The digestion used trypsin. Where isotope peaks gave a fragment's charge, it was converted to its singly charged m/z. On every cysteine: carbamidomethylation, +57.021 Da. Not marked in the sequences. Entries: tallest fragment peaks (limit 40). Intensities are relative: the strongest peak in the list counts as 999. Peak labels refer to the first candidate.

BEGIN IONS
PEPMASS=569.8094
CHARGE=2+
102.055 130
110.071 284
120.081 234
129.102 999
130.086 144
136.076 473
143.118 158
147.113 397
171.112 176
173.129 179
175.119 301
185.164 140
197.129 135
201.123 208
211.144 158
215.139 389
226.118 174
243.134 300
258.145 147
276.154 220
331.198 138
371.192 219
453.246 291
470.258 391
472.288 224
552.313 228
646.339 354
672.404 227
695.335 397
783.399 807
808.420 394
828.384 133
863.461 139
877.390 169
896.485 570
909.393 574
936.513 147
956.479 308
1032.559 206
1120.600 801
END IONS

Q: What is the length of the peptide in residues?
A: It has 9 residues.

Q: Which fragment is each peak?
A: y1 +K 147.113 | y2 +E 276.154 | y5 +LQE 646.339 | y6 +H 783.399 | y7 +L 896.485 | b2 +EL 243.134 | b7 863.461 | y1-H2O 129.102 | y1-NH3 130.086 | y2-H2O 258.145 | a1 102.055 | a2 215.139 | internal LQE 371.192 | Imm-H 110.071

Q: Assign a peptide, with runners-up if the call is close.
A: ELLHLQEEK
Confidence: near certain